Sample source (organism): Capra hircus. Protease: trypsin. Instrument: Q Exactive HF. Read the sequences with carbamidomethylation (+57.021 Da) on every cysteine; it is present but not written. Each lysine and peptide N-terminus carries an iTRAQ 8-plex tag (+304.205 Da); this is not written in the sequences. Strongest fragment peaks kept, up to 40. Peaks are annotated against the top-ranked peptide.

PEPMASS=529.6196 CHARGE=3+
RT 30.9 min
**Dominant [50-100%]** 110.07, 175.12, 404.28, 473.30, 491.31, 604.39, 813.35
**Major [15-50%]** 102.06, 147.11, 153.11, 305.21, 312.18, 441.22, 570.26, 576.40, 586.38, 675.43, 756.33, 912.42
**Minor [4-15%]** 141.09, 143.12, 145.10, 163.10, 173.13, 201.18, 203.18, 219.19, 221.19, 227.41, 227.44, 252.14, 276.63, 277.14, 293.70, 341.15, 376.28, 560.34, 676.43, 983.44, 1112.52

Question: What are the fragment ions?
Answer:
y1 +R 175.12
y2 +H 312.18
y3 +E 441.22
y4 +E 570.26
y6 +GE 756.33
y7 +G 813.35
y8 +V 912.42
y9 +A 983.44
b1 +V 404.28
b2 +S 491.31
b3 +L 604.39
b4 +A 675.43
y4-H2O++ 276.63
y5-H2O++ 341.15
b2-H2O 473.30
b3-H2O 586.38
a1 376.28
a3 576.40
imm E 102.06
imm H 110.07

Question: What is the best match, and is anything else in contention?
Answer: {"VSLAVGGEEEHR": "high, 99%"}

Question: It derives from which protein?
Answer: DNA-directed RNA polymerase I subunit RPA49 (A0A8C2QZI6), residues 482 to 493 (not unique: other genes encoding it, 2).

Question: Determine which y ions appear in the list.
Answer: y1, y2, y3, y4, y6, y7, y8 and y9.